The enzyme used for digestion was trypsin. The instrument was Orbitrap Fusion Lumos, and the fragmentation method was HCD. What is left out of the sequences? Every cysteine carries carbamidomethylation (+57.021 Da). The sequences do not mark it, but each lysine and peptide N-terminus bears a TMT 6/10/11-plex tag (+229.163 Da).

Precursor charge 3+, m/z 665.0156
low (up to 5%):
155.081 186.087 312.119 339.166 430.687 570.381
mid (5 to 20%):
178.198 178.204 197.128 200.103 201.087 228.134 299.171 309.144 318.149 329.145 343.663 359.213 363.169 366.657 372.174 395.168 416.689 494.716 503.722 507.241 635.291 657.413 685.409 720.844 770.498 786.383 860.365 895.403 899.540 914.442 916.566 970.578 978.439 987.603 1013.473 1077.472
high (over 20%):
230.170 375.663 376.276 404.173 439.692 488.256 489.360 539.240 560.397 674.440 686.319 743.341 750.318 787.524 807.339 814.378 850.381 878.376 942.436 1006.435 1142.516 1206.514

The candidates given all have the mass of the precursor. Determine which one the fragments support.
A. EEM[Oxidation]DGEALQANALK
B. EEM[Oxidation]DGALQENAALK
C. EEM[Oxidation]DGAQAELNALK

Final answer: C, EEM[Oxidation]DGAQAELNALK. b and y ions that find a matching peak: 9 for A, 9 for B and 16 for C.

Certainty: 99%
Peak assignments: 186.087 NA internal; 200.103 AQ internal; 201.087 AE internal; 228.134 LN internal; 230.170 tag ion; 299.171 LNA internal; 329.145 QAE internal; 359.213 b1; 376.276 y1; 488.256 b2; 489.360 y2; 560.397 y3; 635.291 b3; 657.413 y4-17; 674.440 y4; 686.319 b4-64; 743.341 b5-64; 750.318 b4; 770.498 y5-17; 787.524 y5; 807.339 b5; 814.378 b6-64; 850.381 a6; 860.365 b6-18; 878.376 b6; 899.540 y6-17; 916.566 y6; 942.436 b7-64; 970.578 y7-17; 978.439 a7; 987.603 y7; 1006.435 b7; 1013.473 b8-64; 1077.472 b8; 1142.516 b9-64; 1206.514 b9